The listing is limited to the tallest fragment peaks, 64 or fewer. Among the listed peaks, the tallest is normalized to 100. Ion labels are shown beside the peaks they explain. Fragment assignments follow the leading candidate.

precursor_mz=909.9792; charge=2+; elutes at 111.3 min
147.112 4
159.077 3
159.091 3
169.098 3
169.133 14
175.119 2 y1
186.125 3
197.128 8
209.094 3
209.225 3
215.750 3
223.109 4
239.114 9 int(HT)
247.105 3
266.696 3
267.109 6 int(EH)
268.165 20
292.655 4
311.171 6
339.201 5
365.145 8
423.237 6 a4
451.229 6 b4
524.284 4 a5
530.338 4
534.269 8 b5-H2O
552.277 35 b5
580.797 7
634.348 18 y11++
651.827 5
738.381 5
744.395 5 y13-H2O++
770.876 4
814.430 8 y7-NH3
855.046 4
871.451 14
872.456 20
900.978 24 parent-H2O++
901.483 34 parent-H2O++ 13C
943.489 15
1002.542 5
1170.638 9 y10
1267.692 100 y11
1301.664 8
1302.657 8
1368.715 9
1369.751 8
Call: ALEHTPPELVSDIIER
P(correct): 90%
Alternative assignments: none
Elemental formula: C80H131N21O27
Mass error: -4.7 ppm
Species: Bdellovibrio bacteriovorus
Order not fixed by the main ion series: A1-H4, P7-E15

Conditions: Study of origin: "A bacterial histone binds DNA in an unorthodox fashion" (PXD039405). The sample: organism: Bdellovibrio bacteriovorus; material: cells; extract: whole cell extract; method: Q Exactive, HCD, 120 min gradient. Digestion protease: trypsin. Precursor fragmentation: HCD.